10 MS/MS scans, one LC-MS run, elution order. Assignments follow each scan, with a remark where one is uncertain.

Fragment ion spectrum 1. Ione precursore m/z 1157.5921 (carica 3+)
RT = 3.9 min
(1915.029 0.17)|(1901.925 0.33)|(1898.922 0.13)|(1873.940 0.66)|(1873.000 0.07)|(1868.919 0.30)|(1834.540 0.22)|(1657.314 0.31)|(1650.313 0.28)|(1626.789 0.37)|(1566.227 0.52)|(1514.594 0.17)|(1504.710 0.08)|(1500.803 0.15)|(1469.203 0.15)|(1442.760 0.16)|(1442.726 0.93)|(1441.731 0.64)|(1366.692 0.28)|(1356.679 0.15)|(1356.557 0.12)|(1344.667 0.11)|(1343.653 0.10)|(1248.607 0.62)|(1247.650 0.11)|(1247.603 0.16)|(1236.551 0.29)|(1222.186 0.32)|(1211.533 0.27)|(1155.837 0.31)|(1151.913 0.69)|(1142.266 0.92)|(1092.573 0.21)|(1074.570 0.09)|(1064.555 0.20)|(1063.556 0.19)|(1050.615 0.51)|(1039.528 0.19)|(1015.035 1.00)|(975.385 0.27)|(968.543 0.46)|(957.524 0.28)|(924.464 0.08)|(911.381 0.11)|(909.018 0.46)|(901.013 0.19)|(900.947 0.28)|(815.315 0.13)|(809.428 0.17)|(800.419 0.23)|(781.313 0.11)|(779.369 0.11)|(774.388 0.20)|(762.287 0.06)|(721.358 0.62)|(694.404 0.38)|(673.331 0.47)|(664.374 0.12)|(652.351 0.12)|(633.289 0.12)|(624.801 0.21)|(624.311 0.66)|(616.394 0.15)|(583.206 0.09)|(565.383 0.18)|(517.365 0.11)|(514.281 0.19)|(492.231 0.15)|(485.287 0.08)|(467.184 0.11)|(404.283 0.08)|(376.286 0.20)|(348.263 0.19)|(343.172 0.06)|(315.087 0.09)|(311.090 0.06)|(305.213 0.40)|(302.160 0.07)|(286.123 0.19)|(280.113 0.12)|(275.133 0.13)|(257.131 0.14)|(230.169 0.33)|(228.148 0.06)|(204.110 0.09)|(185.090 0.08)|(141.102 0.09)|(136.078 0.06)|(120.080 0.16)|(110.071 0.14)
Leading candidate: [TMTpro]-VIQWC[Carbamidomethyl]THHK[TMTpro]DDPPPPEDDENK[TMTpro] selected as M+1
Estimated confidence: 99%
Assigned peaks: 1015.04 b11^2+; 1442.73 y10 iso1; 624.31 y8^2+; 1441.73 y10; 721.36 y10^2+; 1248.61 y8 iso1; 305.21 intact tag; 694.40 y3; 957.52 b10^2+; 1366.69 b8; 800.42 internal HK[TMTpro]DD; 1092.57 b6; 376.29 a1; 1063.56 b12^2+; 809.43 y4; 1247.60 y8; 110.07 Imm-H; 633.29 internal PPPPED; 1344.67 y9; 517.37 b2; 1074.57 b6-H2O; 924.46 y5; 404.28 b1

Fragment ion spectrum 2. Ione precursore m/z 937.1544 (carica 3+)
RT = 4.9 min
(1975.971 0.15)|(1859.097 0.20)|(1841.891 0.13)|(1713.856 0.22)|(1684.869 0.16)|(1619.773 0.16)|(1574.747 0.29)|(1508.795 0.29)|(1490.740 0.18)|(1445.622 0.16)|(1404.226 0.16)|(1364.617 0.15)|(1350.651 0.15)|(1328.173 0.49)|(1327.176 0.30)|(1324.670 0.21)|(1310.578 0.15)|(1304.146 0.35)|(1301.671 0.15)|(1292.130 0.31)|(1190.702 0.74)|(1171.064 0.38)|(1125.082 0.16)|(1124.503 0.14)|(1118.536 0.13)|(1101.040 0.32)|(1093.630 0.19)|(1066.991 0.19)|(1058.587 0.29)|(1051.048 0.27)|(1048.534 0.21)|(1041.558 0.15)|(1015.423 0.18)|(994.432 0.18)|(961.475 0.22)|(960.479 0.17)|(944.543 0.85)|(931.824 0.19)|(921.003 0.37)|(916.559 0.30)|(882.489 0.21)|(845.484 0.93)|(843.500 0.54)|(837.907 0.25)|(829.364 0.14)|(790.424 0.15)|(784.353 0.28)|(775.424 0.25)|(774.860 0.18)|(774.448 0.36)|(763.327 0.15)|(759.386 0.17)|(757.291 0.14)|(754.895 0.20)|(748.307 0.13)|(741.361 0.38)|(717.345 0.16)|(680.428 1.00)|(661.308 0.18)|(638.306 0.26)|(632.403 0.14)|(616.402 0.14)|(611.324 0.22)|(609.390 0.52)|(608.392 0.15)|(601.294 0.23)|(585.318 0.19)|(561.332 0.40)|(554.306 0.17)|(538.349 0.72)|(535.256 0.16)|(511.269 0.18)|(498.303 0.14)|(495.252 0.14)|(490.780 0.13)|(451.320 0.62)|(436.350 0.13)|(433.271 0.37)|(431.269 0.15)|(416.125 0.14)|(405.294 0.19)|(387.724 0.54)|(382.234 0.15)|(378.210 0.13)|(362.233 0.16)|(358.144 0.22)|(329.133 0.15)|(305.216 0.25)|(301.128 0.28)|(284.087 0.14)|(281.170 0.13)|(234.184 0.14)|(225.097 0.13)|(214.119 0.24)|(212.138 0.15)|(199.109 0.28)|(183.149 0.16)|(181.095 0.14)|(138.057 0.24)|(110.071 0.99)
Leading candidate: [TMTpro]-GAQVNAVNQN[Deamidated]GC[Carbamidomethyl]TPLHYAASK[TMTpro]
Estimated confidence: 98%
Assigned peaks: 680.43 y4; 110.07 Imm-H; 845.48 b6; 944.54 b7; 1190.70 y8; 538.35 y2; 451.32 y1; 843.50 y5; 609.39 y3; 561.33 b3; 1171.06 b20-H2O^2+; 433.27 b2; 774.45 b5; 1101.04 b18^2+; 916.56 a7; 1058.59 b8; 1508.80 y11; 301.13 internal HY; 199.11 internal TP; 305.22 intact tag; 214.12 internal VN; 754.90 y11^2+; 1093.63 y7; 511.27 internal PLHY; 362.23 b1; 1619.77 b13; 1125.08 y18^2+; 1301.67 b10; 1041.56 b8-NH3; 181.10 internal TP-H2O; 490.78 y6^2+

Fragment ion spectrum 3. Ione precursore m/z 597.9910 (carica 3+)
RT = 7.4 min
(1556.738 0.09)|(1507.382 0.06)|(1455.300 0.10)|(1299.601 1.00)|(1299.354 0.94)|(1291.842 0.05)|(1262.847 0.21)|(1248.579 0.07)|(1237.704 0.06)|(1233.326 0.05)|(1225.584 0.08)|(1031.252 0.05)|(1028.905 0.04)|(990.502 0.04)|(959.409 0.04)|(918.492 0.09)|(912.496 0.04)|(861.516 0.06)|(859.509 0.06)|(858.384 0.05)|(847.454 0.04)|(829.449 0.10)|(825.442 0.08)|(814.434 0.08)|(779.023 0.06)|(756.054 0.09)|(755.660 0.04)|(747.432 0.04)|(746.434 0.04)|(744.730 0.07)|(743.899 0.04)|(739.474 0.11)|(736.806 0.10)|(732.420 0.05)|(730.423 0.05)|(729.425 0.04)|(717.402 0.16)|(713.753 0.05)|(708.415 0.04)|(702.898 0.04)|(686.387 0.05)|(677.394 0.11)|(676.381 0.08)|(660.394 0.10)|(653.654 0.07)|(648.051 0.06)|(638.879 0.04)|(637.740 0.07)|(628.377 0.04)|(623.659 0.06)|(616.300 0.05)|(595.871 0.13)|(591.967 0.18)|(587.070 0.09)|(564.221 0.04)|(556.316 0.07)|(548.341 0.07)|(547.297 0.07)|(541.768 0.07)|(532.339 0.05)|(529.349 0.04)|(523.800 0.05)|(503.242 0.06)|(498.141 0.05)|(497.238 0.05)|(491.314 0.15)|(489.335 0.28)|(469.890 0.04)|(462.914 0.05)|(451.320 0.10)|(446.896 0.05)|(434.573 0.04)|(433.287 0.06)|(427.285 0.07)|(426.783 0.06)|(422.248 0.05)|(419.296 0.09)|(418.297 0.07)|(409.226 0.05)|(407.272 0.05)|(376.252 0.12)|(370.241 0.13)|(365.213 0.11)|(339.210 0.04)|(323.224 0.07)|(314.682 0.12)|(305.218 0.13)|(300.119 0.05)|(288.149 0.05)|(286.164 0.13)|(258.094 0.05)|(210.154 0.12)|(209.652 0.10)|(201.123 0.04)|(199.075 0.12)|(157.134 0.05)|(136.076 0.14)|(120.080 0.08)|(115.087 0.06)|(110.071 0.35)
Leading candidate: [TMTpro]-AIPC[Carbamidomethyl]QEAGLPFQR selected as M+1
Estimated confidence: 45%
Assigned peaks: 489.34 b2; 717.40 y6; 376.25 b1; 120.08 Imm-F; 547.30 y4

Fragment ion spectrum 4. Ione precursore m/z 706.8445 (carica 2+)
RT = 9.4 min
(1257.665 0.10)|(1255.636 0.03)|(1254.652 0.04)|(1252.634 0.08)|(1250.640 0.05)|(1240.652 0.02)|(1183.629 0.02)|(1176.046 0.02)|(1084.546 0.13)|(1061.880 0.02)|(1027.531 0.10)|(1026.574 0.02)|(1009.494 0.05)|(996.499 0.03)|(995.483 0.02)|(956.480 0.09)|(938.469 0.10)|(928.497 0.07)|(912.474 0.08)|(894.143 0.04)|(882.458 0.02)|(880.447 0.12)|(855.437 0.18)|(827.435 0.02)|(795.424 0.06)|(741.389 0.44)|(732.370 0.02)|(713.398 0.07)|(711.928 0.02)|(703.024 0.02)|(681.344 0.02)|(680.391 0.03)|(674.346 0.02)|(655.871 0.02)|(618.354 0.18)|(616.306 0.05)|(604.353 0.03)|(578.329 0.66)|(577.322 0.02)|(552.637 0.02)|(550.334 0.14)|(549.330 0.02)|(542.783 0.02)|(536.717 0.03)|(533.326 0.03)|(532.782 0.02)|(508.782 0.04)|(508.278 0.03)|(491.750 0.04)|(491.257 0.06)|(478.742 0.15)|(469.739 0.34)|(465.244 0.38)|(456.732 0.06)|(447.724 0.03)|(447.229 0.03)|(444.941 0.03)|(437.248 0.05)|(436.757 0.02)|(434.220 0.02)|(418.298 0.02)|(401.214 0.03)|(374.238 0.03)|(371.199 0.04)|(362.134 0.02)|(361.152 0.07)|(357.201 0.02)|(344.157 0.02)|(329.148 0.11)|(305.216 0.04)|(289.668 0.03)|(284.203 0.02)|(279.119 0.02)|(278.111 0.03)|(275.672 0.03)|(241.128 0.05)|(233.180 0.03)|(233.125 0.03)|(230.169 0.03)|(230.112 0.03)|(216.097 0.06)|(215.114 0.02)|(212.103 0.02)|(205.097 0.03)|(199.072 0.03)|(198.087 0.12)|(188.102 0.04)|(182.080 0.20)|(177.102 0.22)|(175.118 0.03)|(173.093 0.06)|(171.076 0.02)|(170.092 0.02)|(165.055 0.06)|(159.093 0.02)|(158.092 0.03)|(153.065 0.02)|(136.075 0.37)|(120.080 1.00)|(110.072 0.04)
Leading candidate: [TMTpro]-C[Carbamidomethyl]IYNTAGFY
Estimated confidence: 99%
Assigned peaks: 120.08 Imm-F; 578.33 b2; 741.39 b3; 465.24 b1; 136.08 Imm-Y; 177.10 internal GF-CO; 182.08 y1; 855.44 b4; 550.33 a2; 1084.55 b7; 198.09 internal NT-H2O; 329.15 y2; 1027.53 b6; 938.47 b5-H2O; 956.48 b5; 713.40 a3; 216.10 internal NT; 173.09 internal TA; 1009.49 b6-H2O; 437.25 a1; 188.10 internal NT-CO; 305.22 intact tag; 230.11 internal TAG; 278.11 internal YN; 205.10 internal GF; 344.16 internal NTAG; 827.44 a4; 212.10 internal TAG-H2O

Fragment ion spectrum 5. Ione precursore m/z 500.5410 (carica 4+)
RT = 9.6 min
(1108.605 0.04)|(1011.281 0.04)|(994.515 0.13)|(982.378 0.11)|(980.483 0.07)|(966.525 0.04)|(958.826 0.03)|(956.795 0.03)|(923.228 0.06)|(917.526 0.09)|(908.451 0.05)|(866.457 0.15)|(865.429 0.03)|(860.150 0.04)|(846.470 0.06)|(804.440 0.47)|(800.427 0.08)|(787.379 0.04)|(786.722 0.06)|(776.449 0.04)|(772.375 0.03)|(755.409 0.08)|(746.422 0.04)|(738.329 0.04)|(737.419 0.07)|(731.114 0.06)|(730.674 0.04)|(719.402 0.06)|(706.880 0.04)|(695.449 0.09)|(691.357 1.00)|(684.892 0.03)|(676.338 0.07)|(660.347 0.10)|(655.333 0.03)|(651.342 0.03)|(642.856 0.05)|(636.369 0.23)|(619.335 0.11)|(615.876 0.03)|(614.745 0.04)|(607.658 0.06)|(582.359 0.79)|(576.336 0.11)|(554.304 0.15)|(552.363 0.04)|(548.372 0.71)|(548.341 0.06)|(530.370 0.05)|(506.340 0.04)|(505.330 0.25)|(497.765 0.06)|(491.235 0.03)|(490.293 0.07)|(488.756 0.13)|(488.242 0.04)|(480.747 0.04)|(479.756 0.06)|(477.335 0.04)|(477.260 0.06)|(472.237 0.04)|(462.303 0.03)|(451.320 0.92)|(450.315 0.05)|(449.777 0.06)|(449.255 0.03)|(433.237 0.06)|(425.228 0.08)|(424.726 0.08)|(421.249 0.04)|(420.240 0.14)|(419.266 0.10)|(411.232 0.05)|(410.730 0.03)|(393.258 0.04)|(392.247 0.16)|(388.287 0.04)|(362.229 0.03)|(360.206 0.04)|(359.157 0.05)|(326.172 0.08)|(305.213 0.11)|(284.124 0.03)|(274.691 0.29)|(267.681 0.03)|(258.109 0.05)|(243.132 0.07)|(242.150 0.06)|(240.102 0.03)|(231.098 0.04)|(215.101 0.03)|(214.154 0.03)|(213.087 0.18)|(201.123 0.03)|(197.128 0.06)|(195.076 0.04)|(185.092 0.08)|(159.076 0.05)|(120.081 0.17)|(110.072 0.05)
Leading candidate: [TMTpro]-SIMTEQLETIPK[TMTpro] selected as M+1
Estimated confidence: 99%
Assigned peaks: 451.32 y1; 548.37 y2; 274.69 y2^2+; 505.33 b2; 636.37 b3; 392.25 b1; 866.46 b5; 994.52 b6; 305.21 intact tag; 737.42 b4; 719.40 b4-H2O; 359.16 internal TEQ; 966.53 a6; 472.24 internal TEQL; 477.34 a2

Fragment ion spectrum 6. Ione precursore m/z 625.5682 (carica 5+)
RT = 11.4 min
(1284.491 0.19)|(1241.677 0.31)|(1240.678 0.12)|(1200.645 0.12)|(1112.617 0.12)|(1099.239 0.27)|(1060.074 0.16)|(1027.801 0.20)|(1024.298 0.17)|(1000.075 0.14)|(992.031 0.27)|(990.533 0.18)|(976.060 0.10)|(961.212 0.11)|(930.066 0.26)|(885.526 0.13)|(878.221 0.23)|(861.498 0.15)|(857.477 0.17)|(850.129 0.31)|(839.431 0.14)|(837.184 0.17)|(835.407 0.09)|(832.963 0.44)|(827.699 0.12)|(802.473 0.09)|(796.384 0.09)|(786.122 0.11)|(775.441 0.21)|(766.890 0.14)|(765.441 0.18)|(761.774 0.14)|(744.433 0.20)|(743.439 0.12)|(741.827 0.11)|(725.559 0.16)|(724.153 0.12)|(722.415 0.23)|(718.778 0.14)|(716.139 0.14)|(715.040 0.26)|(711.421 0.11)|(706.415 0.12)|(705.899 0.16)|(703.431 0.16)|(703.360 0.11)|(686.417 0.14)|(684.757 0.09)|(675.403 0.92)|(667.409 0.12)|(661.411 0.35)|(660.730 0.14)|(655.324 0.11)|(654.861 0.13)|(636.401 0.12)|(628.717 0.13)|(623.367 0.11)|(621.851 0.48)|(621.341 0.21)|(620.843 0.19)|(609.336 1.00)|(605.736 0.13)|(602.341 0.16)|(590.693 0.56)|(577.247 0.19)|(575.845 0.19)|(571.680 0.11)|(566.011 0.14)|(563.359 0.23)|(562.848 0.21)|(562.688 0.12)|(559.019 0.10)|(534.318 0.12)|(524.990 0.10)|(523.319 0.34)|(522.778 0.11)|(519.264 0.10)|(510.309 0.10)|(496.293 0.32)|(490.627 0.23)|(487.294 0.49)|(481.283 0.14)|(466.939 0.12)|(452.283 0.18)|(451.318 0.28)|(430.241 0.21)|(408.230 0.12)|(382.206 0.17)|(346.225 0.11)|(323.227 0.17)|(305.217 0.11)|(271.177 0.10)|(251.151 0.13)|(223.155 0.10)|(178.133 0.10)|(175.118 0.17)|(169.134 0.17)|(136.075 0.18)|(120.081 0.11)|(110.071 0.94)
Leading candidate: [TMTpro]-FRFALPSPQHILGLPVGQHIYLSAR selected as M+2
Estimated confidence: 30%
Assigned peaks: 609.34 y5; 110.07 Imm-H; 1241.68 y11 iso1; 722.42 y6; 621.34 y11^2+ iso1; 430.24 y7^2+; 620.84 y11^2+; 136.08 Imm-Y; 452.28 b1; 175.12 y1; 382.21 internal PVGQ; 705.90 y13^2+; 602.34 b8-NH3^2+; 1000.08 y18^2+; 1240.68 y11; 120.08 Imm-F; 522.78 y9^2+; 510.31 b6-NH3^2+; 519.26 internal PVGQH

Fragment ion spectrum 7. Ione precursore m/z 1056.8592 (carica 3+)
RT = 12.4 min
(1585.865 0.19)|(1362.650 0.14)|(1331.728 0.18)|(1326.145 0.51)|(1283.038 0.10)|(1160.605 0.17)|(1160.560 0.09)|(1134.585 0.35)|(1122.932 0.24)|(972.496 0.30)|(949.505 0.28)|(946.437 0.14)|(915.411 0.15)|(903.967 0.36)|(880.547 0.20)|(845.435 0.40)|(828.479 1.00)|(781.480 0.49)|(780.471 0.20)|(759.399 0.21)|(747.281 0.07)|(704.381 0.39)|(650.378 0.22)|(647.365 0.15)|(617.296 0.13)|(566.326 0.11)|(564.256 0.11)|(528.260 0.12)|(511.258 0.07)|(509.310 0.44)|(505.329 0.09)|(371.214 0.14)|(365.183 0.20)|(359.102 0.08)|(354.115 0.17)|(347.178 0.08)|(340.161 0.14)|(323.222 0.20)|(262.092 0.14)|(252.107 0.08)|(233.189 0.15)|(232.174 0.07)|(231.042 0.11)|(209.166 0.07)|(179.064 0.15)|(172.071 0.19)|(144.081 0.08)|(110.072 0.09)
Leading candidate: [TMTpro]-VTYLVHNFEEGGGVAMGMYN[Deamidated]QDK[TMTpro]
Estimated confidence: 60%
Could also be: [TMTpro]-VTYLVHNFEEGGGVAMGMYNQ[Deamidated]DK[TMTpro] (confidence 25%)
Assigned peaks, taking the likeliest candidate: 781.48 b4; 509.31 b6^2+; 845.44 b13-H2O^2+; 704.38 b9^2+; 903.97 b14^2+; 972.50 y5; 650.38 b3-H2O; 880.55 b5; 172.07 internal GGG; 1362.65 y9; 566.33 b7^2+; 505.33 b2; 110.07 Imm-H; 1160.56 y7

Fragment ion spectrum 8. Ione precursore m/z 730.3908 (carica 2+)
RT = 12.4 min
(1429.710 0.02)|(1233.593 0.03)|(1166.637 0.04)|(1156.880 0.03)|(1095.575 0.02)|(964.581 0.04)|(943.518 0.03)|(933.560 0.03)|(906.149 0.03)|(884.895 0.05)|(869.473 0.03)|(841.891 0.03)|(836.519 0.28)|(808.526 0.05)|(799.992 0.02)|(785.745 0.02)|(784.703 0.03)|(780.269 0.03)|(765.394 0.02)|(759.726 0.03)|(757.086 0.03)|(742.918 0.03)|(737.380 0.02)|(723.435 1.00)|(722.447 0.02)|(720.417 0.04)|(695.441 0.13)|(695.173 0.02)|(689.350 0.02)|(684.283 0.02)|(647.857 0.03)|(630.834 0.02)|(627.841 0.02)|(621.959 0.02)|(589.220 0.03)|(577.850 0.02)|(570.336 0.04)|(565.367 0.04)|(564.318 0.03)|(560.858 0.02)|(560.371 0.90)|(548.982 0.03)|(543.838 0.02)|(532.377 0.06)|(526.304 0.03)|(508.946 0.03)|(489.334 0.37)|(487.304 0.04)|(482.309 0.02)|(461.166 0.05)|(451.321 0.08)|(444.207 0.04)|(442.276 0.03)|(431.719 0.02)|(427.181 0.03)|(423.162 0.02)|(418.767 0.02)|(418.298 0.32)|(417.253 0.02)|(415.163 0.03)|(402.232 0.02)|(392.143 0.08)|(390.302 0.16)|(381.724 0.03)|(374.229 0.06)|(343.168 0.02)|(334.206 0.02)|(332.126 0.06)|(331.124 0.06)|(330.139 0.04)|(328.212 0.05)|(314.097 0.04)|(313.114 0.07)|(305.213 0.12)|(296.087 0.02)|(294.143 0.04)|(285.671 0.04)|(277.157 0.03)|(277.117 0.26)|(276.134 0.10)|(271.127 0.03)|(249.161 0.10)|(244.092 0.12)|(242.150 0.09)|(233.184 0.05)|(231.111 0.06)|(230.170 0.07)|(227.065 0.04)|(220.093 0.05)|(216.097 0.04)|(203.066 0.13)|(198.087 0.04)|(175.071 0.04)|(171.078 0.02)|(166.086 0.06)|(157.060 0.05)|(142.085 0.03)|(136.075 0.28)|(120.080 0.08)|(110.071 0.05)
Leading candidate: [TMTpro]-IAAYLQSDQF
Estimated confidence: 99%
Assigned peaks: 723.44 b4; 560.37 b3; 489.33 b2; 418.30 b1; 836.52 b5; 136.08 Imm-Y; 277.12 y2-NH3; 390.30 a1; 695.44 a4; 203.07 internal SD; 305.21 intact tag; 244.09 internal DQ; 276.13 y2-H2O; 242.15 internal LQ; 392.14 y3-NH3; 120.08 Imm-F; 313.11 internal QSD-H2O; 166.09 y1; 532.38 a3; 331.12 internal QSD; 808.53 a5; 964.58 b6; 175.07 internal SD-CO; 216.10 internal QS; 1166.64 b8; 198.09 internal QS-H2O; 294.14 y2; 444.21 internal LQSD

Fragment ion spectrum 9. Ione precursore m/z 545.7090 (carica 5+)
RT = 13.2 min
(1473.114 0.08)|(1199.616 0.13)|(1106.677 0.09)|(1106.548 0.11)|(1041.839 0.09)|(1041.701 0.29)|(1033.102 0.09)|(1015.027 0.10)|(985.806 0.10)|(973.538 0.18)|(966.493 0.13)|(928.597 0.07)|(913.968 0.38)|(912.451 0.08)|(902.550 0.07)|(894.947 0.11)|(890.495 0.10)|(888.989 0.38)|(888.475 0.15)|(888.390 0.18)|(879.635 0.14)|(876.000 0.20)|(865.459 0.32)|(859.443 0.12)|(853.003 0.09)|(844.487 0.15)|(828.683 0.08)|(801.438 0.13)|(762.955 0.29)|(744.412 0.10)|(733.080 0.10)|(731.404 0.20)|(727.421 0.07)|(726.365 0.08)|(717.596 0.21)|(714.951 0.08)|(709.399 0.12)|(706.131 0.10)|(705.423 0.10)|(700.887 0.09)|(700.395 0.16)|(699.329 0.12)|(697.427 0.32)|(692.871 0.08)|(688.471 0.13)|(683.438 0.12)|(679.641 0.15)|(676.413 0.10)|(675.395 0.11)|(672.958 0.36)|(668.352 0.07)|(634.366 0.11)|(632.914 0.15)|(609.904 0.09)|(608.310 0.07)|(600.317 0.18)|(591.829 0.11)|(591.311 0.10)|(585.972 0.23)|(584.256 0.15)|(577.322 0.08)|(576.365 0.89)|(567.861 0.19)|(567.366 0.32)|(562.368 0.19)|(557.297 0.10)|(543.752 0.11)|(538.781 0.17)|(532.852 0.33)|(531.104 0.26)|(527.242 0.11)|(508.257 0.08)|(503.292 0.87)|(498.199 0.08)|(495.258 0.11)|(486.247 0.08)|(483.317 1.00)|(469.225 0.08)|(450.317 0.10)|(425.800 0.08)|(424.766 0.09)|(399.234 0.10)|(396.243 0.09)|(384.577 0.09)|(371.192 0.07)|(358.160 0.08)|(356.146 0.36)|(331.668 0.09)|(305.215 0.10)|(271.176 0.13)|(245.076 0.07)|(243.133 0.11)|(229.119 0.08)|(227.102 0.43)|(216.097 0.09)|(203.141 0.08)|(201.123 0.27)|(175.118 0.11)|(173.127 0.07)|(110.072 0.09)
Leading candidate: [TMTpro]-K[TMTpro]LDVSIEMPEELDISQLR selected as M+1
Estimated confidence: 99%
Assigned peaks: 483.32 b3^2+; 576.37 b5^2+; 503.29 y4; 356.15 internal PEE; 532.85 b4^2+; 567.37 b5-H2O^2+; 697.43 b7^2+; 762.96 b8^2+; 731.40 y6; 876.00 b10^2+; 567.86 b5-NH3^2+; 600.32 y10^2+; 973.54 y8; 584.26 internal PEELD; 844.49 y7; 632.91 b6^2+; 271.18 y2-NH3; 1199.62 y10; 175.12 y1; 305.22 intact tag; 591.31 y10-H2O^2+; 399.23 y3-NH3; 425.80 b2^2+; 358.16 internal ELD; 469.23 internal PEEL

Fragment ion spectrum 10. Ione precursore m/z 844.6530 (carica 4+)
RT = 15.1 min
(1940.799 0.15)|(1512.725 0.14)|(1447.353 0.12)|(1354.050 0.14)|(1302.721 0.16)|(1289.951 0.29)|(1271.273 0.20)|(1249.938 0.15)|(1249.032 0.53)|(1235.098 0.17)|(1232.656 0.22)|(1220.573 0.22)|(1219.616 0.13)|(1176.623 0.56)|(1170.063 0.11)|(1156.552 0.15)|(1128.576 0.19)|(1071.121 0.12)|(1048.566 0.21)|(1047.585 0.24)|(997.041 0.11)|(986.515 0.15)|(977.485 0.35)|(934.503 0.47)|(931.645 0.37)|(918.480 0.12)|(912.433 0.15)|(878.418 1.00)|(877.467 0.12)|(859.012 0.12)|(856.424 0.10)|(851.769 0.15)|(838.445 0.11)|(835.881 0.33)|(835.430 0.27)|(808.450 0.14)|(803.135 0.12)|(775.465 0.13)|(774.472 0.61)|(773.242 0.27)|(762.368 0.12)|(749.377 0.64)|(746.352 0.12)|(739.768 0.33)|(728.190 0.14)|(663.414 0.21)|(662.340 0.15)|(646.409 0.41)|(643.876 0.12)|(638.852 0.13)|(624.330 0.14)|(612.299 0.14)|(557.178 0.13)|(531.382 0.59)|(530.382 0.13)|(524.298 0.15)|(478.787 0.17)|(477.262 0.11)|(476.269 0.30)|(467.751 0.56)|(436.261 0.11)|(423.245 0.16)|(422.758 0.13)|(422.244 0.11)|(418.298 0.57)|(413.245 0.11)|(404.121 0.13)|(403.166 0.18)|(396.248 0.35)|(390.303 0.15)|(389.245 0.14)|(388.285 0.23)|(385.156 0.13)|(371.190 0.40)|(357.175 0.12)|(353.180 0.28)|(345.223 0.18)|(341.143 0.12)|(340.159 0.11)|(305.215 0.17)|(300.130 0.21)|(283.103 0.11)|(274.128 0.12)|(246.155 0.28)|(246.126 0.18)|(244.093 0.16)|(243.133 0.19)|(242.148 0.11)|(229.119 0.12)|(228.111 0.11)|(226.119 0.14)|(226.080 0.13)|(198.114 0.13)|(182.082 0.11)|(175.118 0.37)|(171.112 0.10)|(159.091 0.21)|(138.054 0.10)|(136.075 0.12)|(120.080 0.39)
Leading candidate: [TMTpro]-ILDQC[Carbamidomethyl]LELQMFQGNC[Carbamidomethyl]DQVESWMVAR selected as M+1
Estimated confidence: 98%
Assigned peaks: 878.42 y7; 749.38 y6; 774.47 b4; 531.38 b2; 418.30 b1; 1176.62 b7; 934.50 b5; 646.41 b3; 371.19 internal ELQ; 120.08 Imm-F; 175.12 y1; 977.49 y8; 476.27 y4; 353.18 internal ELQ-H2O; 246.16 y2; 1047.59 b6; 1220.57 y10; 300.13 internal QGN; 159.09 Imm-W; 345.22 y3; 403.17 internal C[Carbamidomethyl]LE; 305.22 intact tag; 390.30 a1; 662.34 y5; 1940.80 y16-NH3; 385.16 internal C[Carbamidomethyl]LE-H2O; 404.12 internal DQC[Carbamidomethyl]; 357.18 internal LDQ

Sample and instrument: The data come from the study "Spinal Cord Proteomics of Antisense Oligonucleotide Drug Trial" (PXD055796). The sample analysed here came from Homo sapiens. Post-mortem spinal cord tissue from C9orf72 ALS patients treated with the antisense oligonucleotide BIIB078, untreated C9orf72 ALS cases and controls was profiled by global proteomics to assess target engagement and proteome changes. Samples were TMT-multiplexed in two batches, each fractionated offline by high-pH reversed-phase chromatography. The sample: run type: fraction series; material: spinal cord tissue; extract: high-pH reversed-phase peptide fraction; fraction: 86. The protease used was trypsin. The mass spectrometer used was Orbitrap Astral, with HCD as the fragmentation method.